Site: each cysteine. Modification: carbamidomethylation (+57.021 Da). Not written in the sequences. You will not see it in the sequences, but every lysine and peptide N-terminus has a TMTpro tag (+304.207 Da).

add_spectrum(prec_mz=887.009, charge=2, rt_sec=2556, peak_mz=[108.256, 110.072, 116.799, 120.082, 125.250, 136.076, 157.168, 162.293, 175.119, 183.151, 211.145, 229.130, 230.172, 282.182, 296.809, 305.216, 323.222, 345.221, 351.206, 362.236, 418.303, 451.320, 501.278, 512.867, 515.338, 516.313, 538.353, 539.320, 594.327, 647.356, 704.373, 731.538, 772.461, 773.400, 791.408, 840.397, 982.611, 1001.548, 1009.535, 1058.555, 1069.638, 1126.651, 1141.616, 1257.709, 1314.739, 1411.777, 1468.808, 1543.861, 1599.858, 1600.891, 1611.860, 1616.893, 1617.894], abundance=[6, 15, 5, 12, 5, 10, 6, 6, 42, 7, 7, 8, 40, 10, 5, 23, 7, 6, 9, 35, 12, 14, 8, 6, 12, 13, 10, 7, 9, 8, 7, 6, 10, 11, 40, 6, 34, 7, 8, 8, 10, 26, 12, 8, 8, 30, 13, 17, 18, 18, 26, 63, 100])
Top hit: GPGMGSPLASVAVVAR
Confidence: almost certain, 99%
Modified residues: only the fixed ones
Calculated monoisotopic mass: 1771.9939 Da
Matched intensity: 43%
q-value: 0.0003
Order taken from the database: P7-L8, A9-V11, A12-V13, V14-A15
Peak identities:
y1: 175.119
y2-NH3: 229.130
internal-PLA: 282.182
whole tag: 305.216
y3: 345.221
b1: 362.236
y5: 515.338
b3: 516.313
internal-PLASVA: 539.320
b4: 647.356
b5: 704.373
y8: 772.461
b6-H2O: 773.400
b6: 791.408
y10: 982.611
b8: 1001.548
y11: 1069.638
y12: 1126.651
b10-H2O: 1141.616
y13: 1257.709
y14: 1314.739
y15: 1411.777

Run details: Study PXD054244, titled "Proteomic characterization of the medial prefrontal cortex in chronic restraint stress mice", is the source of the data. The sample material stems from Mus musculus. Recorded for this sample: material: medial prefrontal cortex. Enzymatic digestion was performed using trypsin. The instrument used was Orbitrap Fusion Lumos.